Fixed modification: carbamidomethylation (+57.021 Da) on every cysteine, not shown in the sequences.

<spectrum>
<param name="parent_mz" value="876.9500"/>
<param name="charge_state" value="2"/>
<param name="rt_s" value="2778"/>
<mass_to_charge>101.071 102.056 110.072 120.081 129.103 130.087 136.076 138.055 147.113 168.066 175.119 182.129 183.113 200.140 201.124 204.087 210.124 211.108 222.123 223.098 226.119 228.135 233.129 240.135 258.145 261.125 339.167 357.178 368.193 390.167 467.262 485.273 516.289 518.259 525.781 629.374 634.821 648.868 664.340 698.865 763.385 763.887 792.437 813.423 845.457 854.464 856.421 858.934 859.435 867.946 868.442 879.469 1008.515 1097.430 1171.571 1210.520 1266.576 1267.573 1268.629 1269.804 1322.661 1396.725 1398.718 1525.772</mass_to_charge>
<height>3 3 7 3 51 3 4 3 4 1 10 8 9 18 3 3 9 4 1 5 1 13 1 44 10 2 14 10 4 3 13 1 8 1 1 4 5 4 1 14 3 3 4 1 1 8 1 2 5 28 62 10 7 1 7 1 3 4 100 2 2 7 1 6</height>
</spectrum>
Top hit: QVEKPYESYIGANVR
Confidence: confident
Mods: none | Theoretical neutral mass: 1751.8842 Da | Mass error: +0.7 ppm | Matched intensity: 75% | Cleavages seen: 10 of 14
Fragment ions: y11 (1268.629), parent-NH3++ (868.442), internal EK-H2O (240.135), parent-H2O++ (867.946), a2 (200.140), y12++ (698.865), b3-H2O (339.167), b4-H2O (467.262), b2 (228.135), y8 (879.469), b3 (357.178), y1 (175.119), internal EK (258.145), b2-H2O (210.124), y5 (516.289), y10 (1171.571), y9 (1008.515), y12 (1396.725), y13 (1525.772), y11++ (634.821), y7 (792.437), b2-NH3 (211.108), imm(Y) (136.076), y6 (629.374), imm(E) (102.056), y13++ isotope (763.887), a1 (101.071), internal PYE (390.167), y13++ (763.385), internal PY (261.125), internal PY-CO (233.129), b4 (485.273), internal EKPY (518.259), b7-H2O (856.421)

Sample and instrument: The sample is from Homo sapiens. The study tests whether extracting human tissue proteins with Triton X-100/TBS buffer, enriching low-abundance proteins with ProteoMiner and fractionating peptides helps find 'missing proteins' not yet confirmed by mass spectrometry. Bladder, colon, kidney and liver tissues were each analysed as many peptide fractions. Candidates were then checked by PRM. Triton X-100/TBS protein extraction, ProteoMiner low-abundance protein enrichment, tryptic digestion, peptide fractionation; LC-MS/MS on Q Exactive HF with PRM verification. Sample details: material: bladder tissue; method: LC-MS/MS, Q Exactive HF. Fragmentation was done with HCD.